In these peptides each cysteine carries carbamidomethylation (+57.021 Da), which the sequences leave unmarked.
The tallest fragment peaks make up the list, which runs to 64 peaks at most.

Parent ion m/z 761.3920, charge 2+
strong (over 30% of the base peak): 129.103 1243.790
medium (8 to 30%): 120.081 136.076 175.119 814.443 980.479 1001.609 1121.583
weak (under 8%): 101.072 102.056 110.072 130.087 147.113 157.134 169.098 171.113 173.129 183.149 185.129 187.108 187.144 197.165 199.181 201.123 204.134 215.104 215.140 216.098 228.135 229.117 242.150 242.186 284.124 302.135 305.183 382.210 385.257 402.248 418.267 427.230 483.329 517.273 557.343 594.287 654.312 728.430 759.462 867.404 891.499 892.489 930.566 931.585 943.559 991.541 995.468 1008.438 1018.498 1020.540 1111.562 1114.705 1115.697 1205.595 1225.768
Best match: VDSVTEYTLEPLR [0.90]
Elemental formula: C67H108N16O24
Mass error: -1.8 ppm
Bonds covered: 8 of 12
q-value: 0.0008
Measured neutral mass: 1520.769 Da
Residues the ladder does not order: V1-D2, T8-E10, P11-L12
Peak labels:
  102.056 imm E
  136.076 imm Y
  175.119 y1
  187.108 a2
  215.104 b2
  284.124 b3-18
  302.135 b3
  385.257 y3
  728.430 y6
  891.499 y7
  1020.540 y8
  1121.583 y9

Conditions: This sample is of Trypanosoma brucei origin. The sample: material: cells; time: bloodstream form. Cleavage enzyme: trypsin. The peptides were measured on Q Exactive. Multiply charged fragments may be listed at their singly charged m/z, since the data were charge-deconvoluted.